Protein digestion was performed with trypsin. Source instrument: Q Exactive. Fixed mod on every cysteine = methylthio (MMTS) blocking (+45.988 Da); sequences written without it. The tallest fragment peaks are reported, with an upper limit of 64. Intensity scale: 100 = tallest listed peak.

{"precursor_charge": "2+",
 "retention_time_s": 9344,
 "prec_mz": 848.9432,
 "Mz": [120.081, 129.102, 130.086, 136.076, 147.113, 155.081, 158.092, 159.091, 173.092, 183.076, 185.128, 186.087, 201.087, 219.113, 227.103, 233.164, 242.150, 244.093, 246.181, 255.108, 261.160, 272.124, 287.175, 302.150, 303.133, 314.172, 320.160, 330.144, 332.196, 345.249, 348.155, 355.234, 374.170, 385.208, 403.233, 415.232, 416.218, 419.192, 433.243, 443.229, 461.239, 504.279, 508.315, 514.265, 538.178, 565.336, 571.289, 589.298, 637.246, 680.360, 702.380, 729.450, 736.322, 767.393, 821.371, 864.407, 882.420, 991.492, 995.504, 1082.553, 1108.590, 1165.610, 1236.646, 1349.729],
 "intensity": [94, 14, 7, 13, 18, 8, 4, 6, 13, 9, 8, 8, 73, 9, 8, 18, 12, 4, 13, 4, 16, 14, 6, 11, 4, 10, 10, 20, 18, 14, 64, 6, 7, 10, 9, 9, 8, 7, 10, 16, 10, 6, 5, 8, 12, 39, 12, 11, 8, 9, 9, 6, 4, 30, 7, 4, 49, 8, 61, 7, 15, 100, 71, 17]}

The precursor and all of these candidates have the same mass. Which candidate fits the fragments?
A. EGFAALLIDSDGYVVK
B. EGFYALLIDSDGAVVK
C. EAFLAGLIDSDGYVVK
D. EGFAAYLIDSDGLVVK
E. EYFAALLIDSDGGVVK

Chosen: C (EAFLAGLIDSDGYVVK).

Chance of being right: 0.99
Matched peaks: {"1165.610": "y_11", "120.081": "F immonium", "201.087": "b_2", "1236.646": "y_12", "348.155": "b_3", "995.504": "y_9", "882.420": "y_8", "565.336": "y_5", "767.393": "y_7", "330.144": "b_3-H2O", "332.196": "AFL internal", "233.164": "FL-CO internal", "147.113": "y_1", "1349.729": "y_13", "261.160": "FL internal", "443.229": "b_4-H2O", "1108.590": "y_10", "129.102": "y_1-H2O", "345.249": "y_3", "173.092": "a_2", "136.076": "Y immonium", "246.181": "y_2", "571.289": "b_6-H2O", "242.150": "LAG internal", "589.298": "b_6", "461.239": "b_4", "320.160": "a_3", "433.243": "a_4", "403.233": "AFLA internal", "183.076": "b_2-H2O", "219.113": "AF internal", "702.380": "b_7", "680.360": "y_6", "185.128": "LA internal", "514.265": "b_5-H2O", "130.086": "y_1-NH3", "355.234": "LAGL internal", "508.315": "y_4", "864.407": "y_8-H2O"}